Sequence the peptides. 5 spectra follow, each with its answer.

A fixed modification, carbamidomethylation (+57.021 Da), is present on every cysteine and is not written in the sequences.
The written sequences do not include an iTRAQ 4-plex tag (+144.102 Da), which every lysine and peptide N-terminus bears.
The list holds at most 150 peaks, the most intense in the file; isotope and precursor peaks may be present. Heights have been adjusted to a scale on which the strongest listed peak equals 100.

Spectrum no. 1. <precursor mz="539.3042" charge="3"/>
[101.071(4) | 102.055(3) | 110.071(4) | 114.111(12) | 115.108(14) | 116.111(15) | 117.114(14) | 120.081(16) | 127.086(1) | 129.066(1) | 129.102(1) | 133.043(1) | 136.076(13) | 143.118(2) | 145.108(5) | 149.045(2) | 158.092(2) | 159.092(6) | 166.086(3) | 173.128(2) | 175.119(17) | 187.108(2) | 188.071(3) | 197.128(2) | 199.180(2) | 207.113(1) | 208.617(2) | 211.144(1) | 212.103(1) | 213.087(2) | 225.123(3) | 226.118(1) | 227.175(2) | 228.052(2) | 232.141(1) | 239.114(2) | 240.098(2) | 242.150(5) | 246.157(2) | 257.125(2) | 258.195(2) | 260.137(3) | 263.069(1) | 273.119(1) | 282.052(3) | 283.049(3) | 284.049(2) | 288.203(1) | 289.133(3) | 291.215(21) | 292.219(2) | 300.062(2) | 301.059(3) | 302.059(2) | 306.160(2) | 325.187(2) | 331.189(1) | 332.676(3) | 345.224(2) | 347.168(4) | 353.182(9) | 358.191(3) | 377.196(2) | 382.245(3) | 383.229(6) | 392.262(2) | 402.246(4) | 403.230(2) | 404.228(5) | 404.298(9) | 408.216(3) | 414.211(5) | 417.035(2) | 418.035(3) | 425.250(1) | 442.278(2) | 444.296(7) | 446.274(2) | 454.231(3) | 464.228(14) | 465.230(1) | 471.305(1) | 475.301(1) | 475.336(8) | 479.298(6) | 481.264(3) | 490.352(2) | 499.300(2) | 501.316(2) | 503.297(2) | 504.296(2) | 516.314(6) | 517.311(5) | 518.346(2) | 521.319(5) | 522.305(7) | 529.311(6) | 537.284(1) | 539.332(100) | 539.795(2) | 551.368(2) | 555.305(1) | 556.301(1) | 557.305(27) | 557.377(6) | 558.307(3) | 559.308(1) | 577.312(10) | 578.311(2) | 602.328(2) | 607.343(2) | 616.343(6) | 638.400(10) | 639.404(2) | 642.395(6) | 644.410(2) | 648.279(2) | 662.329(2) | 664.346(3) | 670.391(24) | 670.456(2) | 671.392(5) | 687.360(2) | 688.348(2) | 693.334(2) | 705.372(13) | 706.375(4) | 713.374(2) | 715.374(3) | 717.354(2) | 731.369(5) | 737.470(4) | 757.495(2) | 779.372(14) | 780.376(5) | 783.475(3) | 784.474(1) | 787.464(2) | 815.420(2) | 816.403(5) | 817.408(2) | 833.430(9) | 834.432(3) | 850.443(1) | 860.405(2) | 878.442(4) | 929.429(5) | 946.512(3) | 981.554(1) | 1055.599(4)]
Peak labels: 101.071 Q immonium, 114.111 tag reporter, 115.108 tag reporter, 116.111 tag reporter, 117.114 tag reporter, 145.108 cleaved tag, 158.092 y1-NH3, 175.119 y1, 232.141 a1, 260.137 b1, 289.133 y2-NH3, 306.160 y2, 347.168 b2, 377.196 y3, 408.216 y7-H2O^2, 464.228 y4, 465.230 y4+i, 529.311 a4, 557.305 b4, 558.307 b4+i, 559.308 b4+2i, 577.312 y5, 578.311 y5+i, 642.395 a5, 670.391 b5, 671.392 b5+i, 687.360 y6-H2O, 688.348 y6-NH3, 705.372 y6, 706.375 y6+i, 783.475 b6, 784.474 b6+i, 815.420 y7-H2O, 816.403 y7-NH3, 817.408 y7-NH3+i, 833.430 y7, 834.432 y7+i, 946.512 y8
Interpretation: DSPLLLQQISAMR
Probability: 0.99
Elemental formula: C67[13C]3H122N19[15N]O21S | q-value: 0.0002 | Neutral mass: 1614.891 Da | Order not fixed by the main ion series: P3-L4

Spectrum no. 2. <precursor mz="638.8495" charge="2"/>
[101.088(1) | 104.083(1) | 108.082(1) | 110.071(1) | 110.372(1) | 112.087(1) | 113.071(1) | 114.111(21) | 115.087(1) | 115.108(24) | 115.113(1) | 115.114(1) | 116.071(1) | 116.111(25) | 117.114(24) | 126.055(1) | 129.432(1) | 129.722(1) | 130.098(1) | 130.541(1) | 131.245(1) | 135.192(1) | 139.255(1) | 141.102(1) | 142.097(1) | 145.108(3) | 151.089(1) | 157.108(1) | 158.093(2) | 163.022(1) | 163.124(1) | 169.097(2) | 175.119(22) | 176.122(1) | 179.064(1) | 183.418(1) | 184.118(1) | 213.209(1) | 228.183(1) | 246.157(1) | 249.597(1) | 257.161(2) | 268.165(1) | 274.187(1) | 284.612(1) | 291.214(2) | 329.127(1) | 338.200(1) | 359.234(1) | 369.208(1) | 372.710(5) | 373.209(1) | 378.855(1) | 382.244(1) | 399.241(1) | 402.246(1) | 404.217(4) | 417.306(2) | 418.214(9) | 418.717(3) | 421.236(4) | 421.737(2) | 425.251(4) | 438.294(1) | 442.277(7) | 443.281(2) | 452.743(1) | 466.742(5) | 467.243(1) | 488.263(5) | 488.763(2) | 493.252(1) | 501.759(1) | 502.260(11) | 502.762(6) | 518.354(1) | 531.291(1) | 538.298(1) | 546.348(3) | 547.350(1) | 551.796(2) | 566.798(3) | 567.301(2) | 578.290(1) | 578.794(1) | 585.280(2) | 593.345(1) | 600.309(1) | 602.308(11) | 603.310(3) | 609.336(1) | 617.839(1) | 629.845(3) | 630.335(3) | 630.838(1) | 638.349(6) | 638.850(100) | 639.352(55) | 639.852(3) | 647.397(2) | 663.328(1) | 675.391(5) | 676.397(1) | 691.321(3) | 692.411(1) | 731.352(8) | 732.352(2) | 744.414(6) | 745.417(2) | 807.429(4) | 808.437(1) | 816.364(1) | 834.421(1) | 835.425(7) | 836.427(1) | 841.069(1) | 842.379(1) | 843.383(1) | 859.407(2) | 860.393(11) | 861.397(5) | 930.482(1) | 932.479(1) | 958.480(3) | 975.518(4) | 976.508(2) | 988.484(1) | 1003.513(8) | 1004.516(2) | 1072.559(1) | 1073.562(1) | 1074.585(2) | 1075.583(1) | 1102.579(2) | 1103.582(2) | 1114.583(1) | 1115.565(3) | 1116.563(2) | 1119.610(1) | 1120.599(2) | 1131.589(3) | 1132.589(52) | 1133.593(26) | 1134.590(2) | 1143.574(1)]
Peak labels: 112.087 R-NH3 immonium, 114.111 tag reporter, 115.108 tag reporter, 115.113 tag reporter, 115.114 tag reporter, 116.111 tag reporter, 117.114 tag reporter, 141.102 internal PA-CO, 145.108 cleaved tag, 157.108 y1-H2O, 158.093 y1-NH3, 169.097 internal PA, 175.119 y1, 176.122 y1+i, 257.161 y2-NH3, 268.165 internal PAV, 274.187 y2, 329.127 internal CPA, 417.306 b1, 418.214 b4^2, 418.717 b4^2+i, 425.251 y4-NH3, 442.277 y4, 443.281 y4+i, 466.742 b5^2, 467.243 b5^2+i, 493.252 b6-H2O^2, 502.260 b6^2, 502.762 b6^2+i, 518.354 a2, 546.348 b2, 547.350 b2+i, 551.796 b7^2, 585.280 y5-NH3, 602.308 y5, 603.310 y5+i, 629.845 prec-H2O^2, 630.335 prec-NH3^2, 630.838 prec-NH3^2+i, 638.850 prec^2, 639.352 prec^2+i, 639.852 prec^2+2i, 647.397 a3, 675.391 b3, 676.397 b3+i, 731.352 y6, 732.352 y6+i, 807.429 a4, 808.437 a4+i, 835.425 b4, 836.427 b4+i, 842.379 y7-H2O, 843.383 y7-H2O+i, 860.393 y7, 861.397 y7+i, 932.479 b5, 975.518 a6, 1003.513 b6, 1004.516 b6+i, 1074.585 a7, 1075.583 a7+i, 1102.579 b7, 1103.582 b7+i
Interpretation: KEECPAVR
Probability: 0.99
Elemental formula: C48[13C]6H93N15[15N]2O16S | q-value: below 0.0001 | Neutral mass: 1275.684 Da | Order not fixed by the main ion series: none

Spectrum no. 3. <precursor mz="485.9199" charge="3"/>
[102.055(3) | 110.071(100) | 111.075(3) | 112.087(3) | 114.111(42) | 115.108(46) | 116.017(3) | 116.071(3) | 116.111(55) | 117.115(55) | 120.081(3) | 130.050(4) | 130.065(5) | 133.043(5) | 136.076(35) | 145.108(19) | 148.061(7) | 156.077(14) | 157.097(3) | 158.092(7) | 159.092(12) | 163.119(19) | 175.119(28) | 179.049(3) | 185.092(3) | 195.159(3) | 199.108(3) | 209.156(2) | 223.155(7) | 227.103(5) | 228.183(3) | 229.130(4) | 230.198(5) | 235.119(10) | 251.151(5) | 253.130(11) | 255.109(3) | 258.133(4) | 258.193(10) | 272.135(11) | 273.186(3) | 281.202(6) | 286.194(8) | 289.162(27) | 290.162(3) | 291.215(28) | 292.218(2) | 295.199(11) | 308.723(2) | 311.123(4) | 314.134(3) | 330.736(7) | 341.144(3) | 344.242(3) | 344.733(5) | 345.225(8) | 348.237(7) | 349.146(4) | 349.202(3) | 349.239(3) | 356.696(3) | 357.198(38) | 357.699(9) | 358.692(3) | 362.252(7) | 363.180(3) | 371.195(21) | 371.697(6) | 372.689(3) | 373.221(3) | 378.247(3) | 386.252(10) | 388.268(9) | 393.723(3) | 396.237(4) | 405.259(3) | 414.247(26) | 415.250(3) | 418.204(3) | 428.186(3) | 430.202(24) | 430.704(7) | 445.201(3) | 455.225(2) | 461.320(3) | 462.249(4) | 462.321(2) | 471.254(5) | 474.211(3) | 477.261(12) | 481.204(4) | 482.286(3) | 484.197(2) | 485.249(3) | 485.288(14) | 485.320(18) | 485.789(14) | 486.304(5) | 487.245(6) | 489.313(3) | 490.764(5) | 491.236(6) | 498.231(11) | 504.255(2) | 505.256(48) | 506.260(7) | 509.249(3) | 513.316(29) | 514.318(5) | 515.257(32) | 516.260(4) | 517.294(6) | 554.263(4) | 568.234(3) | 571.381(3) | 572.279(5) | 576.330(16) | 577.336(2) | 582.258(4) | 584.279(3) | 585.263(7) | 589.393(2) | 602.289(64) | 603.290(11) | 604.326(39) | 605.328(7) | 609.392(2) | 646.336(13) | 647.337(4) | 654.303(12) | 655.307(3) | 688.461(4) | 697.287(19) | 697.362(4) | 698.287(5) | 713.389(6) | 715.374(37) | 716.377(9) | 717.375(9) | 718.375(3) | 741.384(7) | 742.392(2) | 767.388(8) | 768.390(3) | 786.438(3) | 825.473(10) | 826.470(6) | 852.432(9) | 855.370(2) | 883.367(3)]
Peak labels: 102.055 E immonium, 110.071 H immonium, 111.075 H immonium+i, 112.087 R-NH3 immonium, 114.111 tag reporter, 115.108 tag reporter, 116.111 tag reporter, 117.115 tag reporter, 133.043 C(cam) immonium, 145.108 cleaved tag, 157.097 internal SP-CO, 158.092 y1-NH3, 175.119 y1, 185.092 internal SP, 199.108 internal PE-CO, 223.155 internal HI-CO, 227.103 internal PE, 230.198 a1, 251.151 internal HI, 258.133 y4^2, 258.193 b1, 272.135 y2-NH3, 289.162 y2, 314.134 internal SPE, 341.144 internal PEN, 345.225 b2, 371.195 b5^2, 371.697 b5^2+i, 418.204 y3, 462.249 b7-H2O^2, 471.254 b7^2, 477.261 a3, 484.197 internal SCVH, 498.231 y4-NH3, 505.256 b3, 506.260 b3+i, 515.257 y4, 516.260 y4+i, 576.330 a4, 577.336 a4+i, 584.279 y5-H2O, 585.263 y5-NH3, 602.289 y5, 603.290 y5+i, 604.326 b4, 605.328 b4+i, 697.362 y6-H2O, 713.389 a5, 715.374 y6, 716.377 y6+i, 741.384 b5, 742.392 b5+i, 852.432 y7
Interpretation: LSCVHISPENR
Probability: 0.99
Elemental formula: C58[13C]3H102N19[15N]O19S | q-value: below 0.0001 | Neutral mass: 1454.738 Da | Order not fixed by the main ion series: none

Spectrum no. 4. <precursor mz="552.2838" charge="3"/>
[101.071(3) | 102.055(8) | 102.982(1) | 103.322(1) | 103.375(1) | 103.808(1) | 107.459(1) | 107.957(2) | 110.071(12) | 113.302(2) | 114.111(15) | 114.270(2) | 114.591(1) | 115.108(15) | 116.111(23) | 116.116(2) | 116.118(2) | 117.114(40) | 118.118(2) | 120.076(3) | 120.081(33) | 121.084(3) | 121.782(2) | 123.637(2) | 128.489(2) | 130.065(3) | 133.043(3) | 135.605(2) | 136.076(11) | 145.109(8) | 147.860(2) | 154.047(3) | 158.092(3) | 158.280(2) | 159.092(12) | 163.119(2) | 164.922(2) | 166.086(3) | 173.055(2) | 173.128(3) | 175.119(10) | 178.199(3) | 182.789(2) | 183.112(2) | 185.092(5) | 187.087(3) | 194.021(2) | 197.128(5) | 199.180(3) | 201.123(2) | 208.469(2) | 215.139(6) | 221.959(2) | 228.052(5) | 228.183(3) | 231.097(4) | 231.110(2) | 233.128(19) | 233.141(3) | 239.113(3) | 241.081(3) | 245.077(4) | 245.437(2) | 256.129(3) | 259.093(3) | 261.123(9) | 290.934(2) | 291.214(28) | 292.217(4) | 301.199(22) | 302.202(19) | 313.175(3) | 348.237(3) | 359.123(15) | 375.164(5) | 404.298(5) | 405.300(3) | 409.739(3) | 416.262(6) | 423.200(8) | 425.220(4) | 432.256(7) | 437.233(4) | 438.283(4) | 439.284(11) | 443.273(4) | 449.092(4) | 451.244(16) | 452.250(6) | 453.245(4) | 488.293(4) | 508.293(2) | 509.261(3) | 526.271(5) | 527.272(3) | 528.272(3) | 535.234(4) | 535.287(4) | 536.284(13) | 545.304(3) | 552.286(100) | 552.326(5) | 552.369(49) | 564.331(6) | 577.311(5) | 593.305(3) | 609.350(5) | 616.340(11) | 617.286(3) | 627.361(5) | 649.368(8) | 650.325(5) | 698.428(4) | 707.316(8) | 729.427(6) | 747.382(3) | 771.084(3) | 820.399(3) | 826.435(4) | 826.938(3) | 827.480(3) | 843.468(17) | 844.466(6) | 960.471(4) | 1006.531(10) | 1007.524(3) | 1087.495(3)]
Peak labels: 114.111 tag reporter, 115.108 tag reporter, 116.111 tag reporter, 116.116 tag reporter, 116.118 tag reporter, 117.114 tag reporter, 118.118 tag reporter+i, 133.043 C(cam) immonium, 136.076 Y immonium, 145.109 cleaved tag, 158.092 y1-NH3, 159.092 W immonium, 175.119 y1, 423.200 b2, 432.256 y4, 508.293 a3, 536.284 b3, 552.286 prec^3, 649.368 b4, 707.316 y6, 820.399 y7
Interpretation: YDLIWICDSGIR
Probability: 0.99
Elemental formula: C72[13C]3H115N18[15N]O21S | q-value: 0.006 | Neutral mass: 1653.830 Da | Order not fixed by the main ion series: Y1-D2, C7-D8, S9-I11

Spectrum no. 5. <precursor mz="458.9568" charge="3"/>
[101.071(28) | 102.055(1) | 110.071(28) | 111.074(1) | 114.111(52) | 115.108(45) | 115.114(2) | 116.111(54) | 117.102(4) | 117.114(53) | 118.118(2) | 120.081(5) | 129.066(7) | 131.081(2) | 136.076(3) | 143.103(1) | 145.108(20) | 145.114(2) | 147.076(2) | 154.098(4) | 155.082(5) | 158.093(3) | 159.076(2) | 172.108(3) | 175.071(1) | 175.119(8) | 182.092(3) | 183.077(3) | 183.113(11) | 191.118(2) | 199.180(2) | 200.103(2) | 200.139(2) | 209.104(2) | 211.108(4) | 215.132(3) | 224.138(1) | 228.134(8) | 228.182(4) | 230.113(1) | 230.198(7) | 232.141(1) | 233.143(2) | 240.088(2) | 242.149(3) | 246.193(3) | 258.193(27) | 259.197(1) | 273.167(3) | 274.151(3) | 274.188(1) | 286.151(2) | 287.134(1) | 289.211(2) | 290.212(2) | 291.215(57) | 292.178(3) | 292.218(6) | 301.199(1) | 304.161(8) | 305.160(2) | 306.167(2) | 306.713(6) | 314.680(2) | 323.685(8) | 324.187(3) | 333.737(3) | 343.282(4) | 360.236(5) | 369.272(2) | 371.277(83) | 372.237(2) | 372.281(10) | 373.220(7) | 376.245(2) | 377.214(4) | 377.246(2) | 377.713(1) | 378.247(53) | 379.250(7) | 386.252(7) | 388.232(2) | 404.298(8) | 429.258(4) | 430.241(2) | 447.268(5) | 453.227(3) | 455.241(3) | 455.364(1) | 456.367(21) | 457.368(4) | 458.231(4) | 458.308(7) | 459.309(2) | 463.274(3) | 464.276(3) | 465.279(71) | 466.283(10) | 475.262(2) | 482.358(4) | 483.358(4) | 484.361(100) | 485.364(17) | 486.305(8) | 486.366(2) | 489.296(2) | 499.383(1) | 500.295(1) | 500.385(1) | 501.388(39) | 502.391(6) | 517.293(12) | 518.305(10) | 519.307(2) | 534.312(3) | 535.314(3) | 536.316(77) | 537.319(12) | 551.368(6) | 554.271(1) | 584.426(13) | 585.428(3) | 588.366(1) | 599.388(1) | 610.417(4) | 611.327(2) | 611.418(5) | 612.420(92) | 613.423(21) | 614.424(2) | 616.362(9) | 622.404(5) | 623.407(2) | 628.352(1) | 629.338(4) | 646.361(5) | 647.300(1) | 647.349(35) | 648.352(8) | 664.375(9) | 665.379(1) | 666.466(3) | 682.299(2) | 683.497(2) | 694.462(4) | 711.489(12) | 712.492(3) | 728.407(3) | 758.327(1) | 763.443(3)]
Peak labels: 101.071 Q immonium, 114.111 tag reporter, 115.108 tag reporter, 115.114 tag reporter, 116.111 tag reporter, 117.102 tag reporter, 117.114 tag reporter, 118.118 tag reporter+i, 131.081 internal AS-CO, 145.108 cleaved tag, 147.076 internal SS-CO, 159.076 internal AS, 172.108 internal QA-CO, 175.071 internal SS, 200.103 internal QA, 200.139 internal QV-CO, 224.138 y3-H2O^2, 228.134 internal QV, 230.198 a1, 233.143 y3^2, 242.149 internal LQ, 258.193 b1, 259.197 b1+i, 274.188 y1-NH3, 287.134 internal QAS, 291.215 y1, 292.218 y1+i, 323.685 y5-H2O^2, 324.187 y5-H2O^2+i, 343.282 a2, 360.236 y2-H2O, 371.277 b2, 372.281 b2+i, 373.220 y6-H2O^2, 378.247 y2, 379.250 y2+i, 447.268 y3-H2O, 456.367 a3, 457.368 a3+i, 465.279 y3, 466.283 y3+i, 484.361 b3, 485.364 b3+i, 486.366 b3+2i, 518.305 y4-H2O, 519.307 y4-H2O+i, 536.316 y4, 537.319 y4+i, 584.426 a4, 585.428 a4+i, 612.420 b4, 613.423 b4+i, 614.424 b4+2i, 646.361 y5-H2O, 647.349 y5-NH3, 648.352 y5-NH3+i, 664.375 y5, 665.379 y5+i, 683.497 a5, 694.462 b5-NH3, 711.489 b5, 712.492 b5+i, 763.443 y6
Interpretation: LLLQVQASSK
Probability: 0.99
Elemental formula: C56[13C]6H111N15[15N]2O17 | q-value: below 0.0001 | Neutral mass: 1373.849 Da | Order not fixed by the main ion series: none

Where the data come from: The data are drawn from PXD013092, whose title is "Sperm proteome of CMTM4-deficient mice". The sample was taken from Mus musculus. For digestion, trypsin was used. The experiment used Q Exactive as its mass spectrometer.